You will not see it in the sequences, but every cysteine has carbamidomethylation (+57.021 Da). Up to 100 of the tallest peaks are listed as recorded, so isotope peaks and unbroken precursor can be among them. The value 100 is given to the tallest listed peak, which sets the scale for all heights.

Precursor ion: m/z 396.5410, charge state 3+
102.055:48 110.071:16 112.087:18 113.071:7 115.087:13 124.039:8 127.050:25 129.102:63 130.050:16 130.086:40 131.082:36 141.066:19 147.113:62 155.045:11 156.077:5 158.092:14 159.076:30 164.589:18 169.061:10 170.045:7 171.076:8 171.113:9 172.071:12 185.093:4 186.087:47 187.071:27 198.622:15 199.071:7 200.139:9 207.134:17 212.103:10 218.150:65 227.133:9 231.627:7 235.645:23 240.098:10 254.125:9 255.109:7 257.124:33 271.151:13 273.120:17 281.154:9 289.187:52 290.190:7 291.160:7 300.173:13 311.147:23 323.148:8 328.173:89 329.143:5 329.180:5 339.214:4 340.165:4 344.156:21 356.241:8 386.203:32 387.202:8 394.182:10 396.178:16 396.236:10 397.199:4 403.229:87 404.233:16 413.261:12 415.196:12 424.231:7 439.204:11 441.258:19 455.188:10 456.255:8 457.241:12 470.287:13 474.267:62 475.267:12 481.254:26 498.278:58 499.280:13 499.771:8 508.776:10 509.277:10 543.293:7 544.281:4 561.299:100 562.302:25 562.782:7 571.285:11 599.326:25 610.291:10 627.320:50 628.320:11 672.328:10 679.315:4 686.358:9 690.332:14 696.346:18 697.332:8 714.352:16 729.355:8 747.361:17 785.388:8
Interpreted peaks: 147.113 y(1) +K; 218.150 y(2) +A; 289.187 y(3) +A; 403.229 y(4) +N; 474.267 y(5) +A; 561.299 y(6) +S; 281.154 y(6)²⁺; 747.361 y(8) +GE; 508.776 y(10)²⁺ +RL; 172.071 b(2) +GN; 328.173 b(3) +R; 164.589 b(3)²⁺; 441.258 b(4) +L; 498.278 b(5) +G; 627.320 b(6) +E; 714.352 b(7) +S; 785.388 b(8) +A; 129.102 y(1)-H2O; 130.086 y(1)-NH3; 200.139 y(2)-H2O; 386.203 y(4)-NH3; 457.241 y(5)-NH3; 543.293 y(6)-H2O; 672.328 y(7)-H2O; 729.355 y(8)-H2O; 499.771 y(10)-H2O²⁺; 155.045 b(2)-NH3; 311.147 b(3)-NH3; 156.077 b(3)-NH3²⁺; 424.231 b(4)-NH3; 481.254 b(5)-NH3; 610.291 b(6)-NH3; 696.346 b(7)-H2O; 697.332 b(7)-NH3; 413.261 a(4); 599.326 a(6); 686.358 a(7); 131.082 int SA-CO; 141.066 int SA-H2O; 158.092 int AN-CO; 159.076 int SA; 169.061 int GE-H2O; 171.113 int LG; 186.087 int AN; 187.071 int GE; 255.109 int SAN-H2O; 257.124 int ANA; 271.151 int NR; 273.120 int SAN; 344.156 int SANA; 456.255 int RLGE; 102.055 imm E; 112.087 imm R-NH3; 290.190 y(3) M+1; 404.233 y(4) M+1; 475.267 y(5) M+1; 499.280 b(5) M+1; 509.277 y(10)²⁺ M+1; 562.302 y(6) M+1; 628.320 b(6) M+1
Candidate: GNRLGESANAAK, probability 99%
PTMs: none | Formula: C47H82N18O18 | Intensity explained: 79% | Cleavages seen: 10 of 11 | Protein match: Sideroflexin-1 (SFXN1, Q9H9B4) | Order not shown by the fragments: G1-N2

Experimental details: The sample derives from Homo sapiens. Experimental condition: method: Q Exactive, LC-MS/MS. Method used for fragmentation: HCD.